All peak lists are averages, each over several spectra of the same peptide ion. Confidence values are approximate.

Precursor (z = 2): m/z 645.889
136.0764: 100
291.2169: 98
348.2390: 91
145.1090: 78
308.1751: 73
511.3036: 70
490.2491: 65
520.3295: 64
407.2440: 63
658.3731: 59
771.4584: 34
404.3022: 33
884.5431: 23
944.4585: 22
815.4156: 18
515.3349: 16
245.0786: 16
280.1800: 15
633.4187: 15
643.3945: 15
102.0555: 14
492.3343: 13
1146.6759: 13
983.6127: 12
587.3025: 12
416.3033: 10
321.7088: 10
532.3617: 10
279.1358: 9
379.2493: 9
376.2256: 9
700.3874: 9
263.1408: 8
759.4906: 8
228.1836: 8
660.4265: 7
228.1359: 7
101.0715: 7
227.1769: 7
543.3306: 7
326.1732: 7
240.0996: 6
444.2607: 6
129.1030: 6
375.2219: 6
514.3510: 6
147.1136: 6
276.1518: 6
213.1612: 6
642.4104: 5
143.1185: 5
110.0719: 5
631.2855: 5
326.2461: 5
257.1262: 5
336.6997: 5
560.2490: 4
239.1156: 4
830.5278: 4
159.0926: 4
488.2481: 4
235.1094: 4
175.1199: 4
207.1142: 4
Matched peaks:
* 291.22 = y(1)+ +K(+144.10)
* 348.24 = y(2)+ +G
* 511.30 = y(3)+ +Y
* 658.37 = y(4)+ +F
* 771.46 = y(5)+ +L
* 884.54 = y(6)+ +L
* 983.61 = y(7)+ +V
* 308.18 = b(1)+ +(+144.10)-Y
* 407.24 = b(2)+ +V
* 520.33 = b(3)+ +L
* 633.42 = b(4)+ +L
* 280.18 = a(1)+
* 379.25 = a(2)+
* 492.33 = a(3)+
* 213.16 = internal VL
* 227.18 = internal LL
* 326.25 = internal VLL
* 136.08 = imm(Y)
* 145.11 = intact tag
Call: (+144.10)-YVLLFYGK(+144.10)
Conf.: very strong, 99%
Formula: C60[13C]6H99N11[15N]2O13; Calculated monoisotopic mass: 1289.7627 Da; Matched intensity: 65%; Cleavages seen: 7 of 7; Stretches of unproven order: none

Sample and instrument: The sample is from Plasmodium falciparum. Peptides were fragmented with HCD.